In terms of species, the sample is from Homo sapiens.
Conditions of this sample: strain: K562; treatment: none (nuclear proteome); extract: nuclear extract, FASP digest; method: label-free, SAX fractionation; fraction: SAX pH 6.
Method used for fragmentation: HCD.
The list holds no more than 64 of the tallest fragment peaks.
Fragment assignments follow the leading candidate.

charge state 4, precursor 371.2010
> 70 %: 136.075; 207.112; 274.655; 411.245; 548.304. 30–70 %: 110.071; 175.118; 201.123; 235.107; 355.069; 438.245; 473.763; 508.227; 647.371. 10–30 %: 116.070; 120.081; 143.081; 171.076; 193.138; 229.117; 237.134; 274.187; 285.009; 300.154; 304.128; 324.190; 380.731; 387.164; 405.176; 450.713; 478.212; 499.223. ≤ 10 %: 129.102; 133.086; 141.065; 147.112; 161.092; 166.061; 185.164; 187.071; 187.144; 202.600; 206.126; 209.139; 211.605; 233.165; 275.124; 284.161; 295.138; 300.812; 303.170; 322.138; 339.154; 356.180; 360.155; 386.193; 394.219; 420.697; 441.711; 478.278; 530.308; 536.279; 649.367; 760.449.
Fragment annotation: 110.071 [immonium H], 136.075 [immonium Y], 175.118 [y1], 187.071 [internal AD], 201.123 [internal DL-CO], 206.126 [y3++], 207.112 [a2], 209.139 [internal VH-CO], 229.117 [internal DL], 235.107 [b2], 237.134 [internal VH], 274.187 [y2], 274.655 [y4++], 275.124 [internal HH], 300.154 [internal LAD], 304.128 [b3-H2O], 322.138 [b3], 324.190 [y5++], 380.731 [y6++], 394.219 [y3-NH3], 405.176 [b4-H2O], 411.245 [y3], 438.245 [y7++], 473.763 [y8++], 530.308 [y9++], 548.304 [y4], 647.371 [y5], 760.449 [y6]
ID: AYSTLADLVHHVR (0.99)
Mods: none | Calculated monoisotopic mass: 1480.7787 Da | Backbone bonds with an ion: 11 of 12 | Precursor neutral mass: 1480.775 Da | Order not shown by the fragments: A1-Y2